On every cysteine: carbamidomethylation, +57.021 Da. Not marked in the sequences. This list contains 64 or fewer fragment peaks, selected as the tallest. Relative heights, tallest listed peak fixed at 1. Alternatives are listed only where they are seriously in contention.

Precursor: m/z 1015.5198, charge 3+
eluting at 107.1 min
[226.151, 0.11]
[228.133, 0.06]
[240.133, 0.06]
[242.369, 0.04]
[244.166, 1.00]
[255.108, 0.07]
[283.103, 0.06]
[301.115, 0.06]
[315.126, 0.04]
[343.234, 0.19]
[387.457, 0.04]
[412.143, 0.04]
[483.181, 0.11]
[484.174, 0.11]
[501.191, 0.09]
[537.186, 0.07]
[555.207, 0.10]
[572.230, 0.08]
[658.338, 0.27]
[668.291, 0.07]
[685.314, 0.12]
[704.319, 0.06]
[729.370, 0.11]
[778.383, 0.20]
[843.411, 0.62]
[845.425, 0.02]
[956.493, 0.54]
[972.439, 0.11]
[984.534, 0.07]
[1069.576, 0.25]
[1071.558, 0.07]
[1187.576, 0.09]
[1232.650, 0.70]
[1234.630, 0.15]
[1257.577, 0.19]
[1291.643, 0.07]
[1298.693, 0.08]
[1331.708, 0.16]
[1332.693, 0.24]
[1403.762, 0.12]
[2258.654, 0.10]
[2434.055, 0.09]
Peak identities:
y(2): 244.17
y(3): 343.23
y(6): 658.34
y(7): 729.37
y(8): 843.41
y(9): 956.49
y(10): 1069.58
y(11): 1232.65
y(12): 1331.71
b(3): 301.12
b(5): 501.19
b(6): 572.23
b(7): 685.31
b(10): 972.44
b(13): 1257.58
b(3)-H2O: 283.10
b(4)-H2O: 412.14
b(5)-H2O: 483.18
b(5)-NH3: 484.17
b(6)-NH3: 555.21
b(7)-NH3: 668.29
internal-LN: 228.13
internal-NEA: 315.13
Possible identities:
1. EGNEAALSAETLALNASAVYLLNAGEEVPK: almost certain, 99%
Modified residues: none
Formula: C132H214N34O48
Calculated monoisotopic mass: 3043.5350 Da
Precursor mass error: +0.9 ppm
Share of listed intensity explained: 74%
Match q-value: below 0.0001
Precursor neutral mass: 3043.538 Da
Residues whose order the peaks leave open: E1-N3, E4-A5, S8-E10, T11-A13, L14-A18, G25-E27, P29-K30

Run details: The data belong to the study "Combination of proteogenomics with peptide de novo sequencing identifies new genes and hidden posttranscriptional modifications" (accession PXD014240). Sample origin: Sordaria macrospora. Experimental condition: strain: R19027 (wild type); genotype: wild type; genome: PRJNA391581; material: mycelium; time: 7 days; medium: BMM liquid medium; method: trypsin digestion, pH 8. Digestion of the proteins employed trypsin.